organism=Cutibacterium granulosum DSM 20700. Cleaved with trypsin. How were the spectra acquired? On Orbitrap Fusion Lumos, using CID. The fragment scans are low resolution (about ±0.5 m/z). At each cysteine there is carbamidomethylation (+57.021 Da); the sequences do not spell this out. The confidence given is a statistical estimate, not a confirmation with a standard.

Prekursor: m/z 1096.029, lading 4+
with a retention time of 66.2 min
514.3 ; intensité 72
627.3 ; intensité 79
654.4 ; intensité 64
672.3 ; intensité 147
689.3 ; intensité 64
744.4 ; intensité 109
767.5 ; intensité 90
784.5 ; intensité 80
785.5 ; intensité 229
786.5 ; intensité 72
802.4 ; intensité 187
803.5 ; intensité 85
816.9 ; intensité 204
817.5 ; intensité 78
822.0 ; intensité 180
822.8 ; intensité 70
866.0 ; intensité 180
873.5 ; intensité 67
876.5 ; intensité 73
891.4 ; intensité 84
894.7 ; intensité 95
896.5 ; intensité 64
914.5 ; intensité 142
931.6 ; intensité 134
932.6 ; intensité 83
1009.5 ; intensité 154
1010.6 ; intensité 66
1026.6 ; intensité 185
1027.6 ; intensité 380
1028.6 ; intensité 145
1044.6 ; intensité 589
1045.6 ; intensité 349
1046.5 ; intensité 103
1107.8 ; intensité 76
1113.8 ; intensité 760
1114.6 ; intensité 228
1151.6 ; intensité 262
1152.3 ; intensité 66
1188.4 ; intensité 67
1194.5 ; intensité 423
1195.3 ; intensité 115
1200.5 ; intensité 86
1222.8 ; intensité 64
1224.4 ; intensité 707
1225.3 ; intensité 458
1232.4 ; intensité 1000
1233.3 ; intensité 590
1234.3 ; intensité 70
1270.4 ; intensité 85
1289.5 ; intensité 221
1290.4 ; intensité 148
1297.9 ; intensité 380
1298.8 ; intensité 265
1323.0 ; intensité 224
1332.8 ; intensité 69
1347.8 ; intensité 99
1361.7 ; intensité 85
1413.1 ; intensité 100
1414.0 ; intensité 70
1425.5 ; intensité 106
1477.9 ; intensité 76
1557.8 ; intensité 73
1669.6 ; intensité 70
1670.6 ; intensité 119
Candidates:
- TTDVTGNIELPEGTEMVMPGDNTTM(+15.99)SVHLIHPVAMEEQLK - speculative
- TTDVTGNIELPEGTEMVMPGDNTTMSVHLIHPVAM(+15.99)EEQLK - speculative
- TTDVTGNIELPEGTEMVM(+15.99)PGDNTTMSVHLIHPVAMEEQLK - speculative
- TTDVTGNIELPEGTEM(+15.99)VMPGDNTTMSVHLIHPVAMEEQLK - speculative
Same sequence; the site is what is uncertain.
Species: Cutibacterium granulosum
Annotation (first sequence):
y22^2+	1232.4
y22^3+	822.0
y23^2+	1297.9
y25^2+	1413.1
b7	689.3
b8	802.4
b9	931.6
b15	1557.8
b17^2+	894.7
b22^2+	1151.6
b7-NH3	672.3
b8-H2O	784.5
b8-NH3	785.5
b9-NH3	914.5
b10-H2O or y9-H2O	1026.6
b10-NH3 or y9-NH3	1027.6
y9 or b10	1044.6
b8-NH3 isotope	786.5
b8 isotope	803.5
b9 isotope	932.6